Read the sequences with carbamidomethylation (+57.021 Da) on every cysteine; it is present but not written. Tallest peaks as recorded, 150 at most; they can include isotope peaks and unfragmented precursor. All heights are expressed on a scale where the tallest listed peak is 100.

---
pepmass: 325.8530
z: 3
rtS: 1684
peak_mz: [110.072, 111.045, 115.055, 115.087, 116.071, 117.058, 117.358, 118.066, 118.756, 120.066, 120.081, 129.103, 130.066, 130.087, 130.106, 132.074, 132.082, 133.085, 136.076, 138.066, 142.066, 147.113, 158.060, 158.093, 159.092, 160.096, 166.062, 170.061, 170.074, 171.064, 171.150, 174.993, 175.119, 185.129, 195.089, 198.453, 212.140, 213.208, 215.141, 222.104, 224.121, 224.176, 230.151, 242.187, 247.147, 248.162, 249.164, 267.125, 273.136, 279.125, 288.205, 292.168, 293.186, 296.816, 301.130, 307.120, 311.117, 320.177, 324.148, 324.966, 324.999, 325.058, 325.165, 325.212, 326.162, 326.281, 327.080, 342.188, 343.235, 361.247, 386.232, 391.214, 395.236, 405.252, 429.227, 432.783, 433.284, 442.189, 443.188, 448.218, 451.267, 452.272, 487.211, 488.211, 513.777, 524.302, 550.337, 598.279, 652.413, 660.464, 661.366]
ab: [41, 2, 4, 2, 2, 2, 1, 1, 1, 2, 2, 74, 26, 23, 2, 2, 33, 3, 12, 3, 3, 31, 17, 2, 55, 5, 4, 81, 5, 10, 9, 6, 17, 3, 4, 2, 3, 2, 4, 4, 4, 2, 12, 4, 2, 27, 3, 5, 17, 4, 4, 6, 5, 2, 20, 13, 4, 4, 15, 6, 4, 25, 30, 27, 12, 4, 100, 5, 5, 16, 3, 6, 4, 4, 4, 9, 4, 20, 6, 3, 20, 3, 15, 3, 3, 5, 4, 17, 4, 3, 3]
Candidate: WHYKLTK (prob. 99%)
Mods: none
Formula: C48H70N12O10
Monoisotopic mass: 974.5338 Da
Precursor error: +3.5 ppm
Backbone bonds with an ion: 6 of 6
Protein match: THO complex subunit 2 (THOC2, Q8NI27)
Species: Homo sapiens
Explained peaks:
- y1, 147.113
- y2, 248.162
- y3, 361.247
- y5, 652.413
- y6 2+, 395.236
- b2, 324.148
- b3, 487.211
- y1-H2O, 129.103
- y1-NH3, 130.087
- y2-H2O, 230.151
- y2-NH3 2+, 116.071
- y3-H2O, 343.235
- y6-H2O 2+, 386.232
- b4-NH3, 598.279
- parent-NH3 3+, 320.177
- internal-YKL, 405.252
- internal-HYK, 429.227
- Imm-H, 110.072
- Imm-Y, 136.076
- Imm-W, 159.092
- y1-H2O 13C, 130.106
- Imm-W 13C, 160.096
- y2 13C, 249.164
- b3 13C, 488.211

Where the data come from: The origin of the sample is Homo sapiens. Proteolysis was carried out with trypsin. For these spectra the fragmentation method was HCD.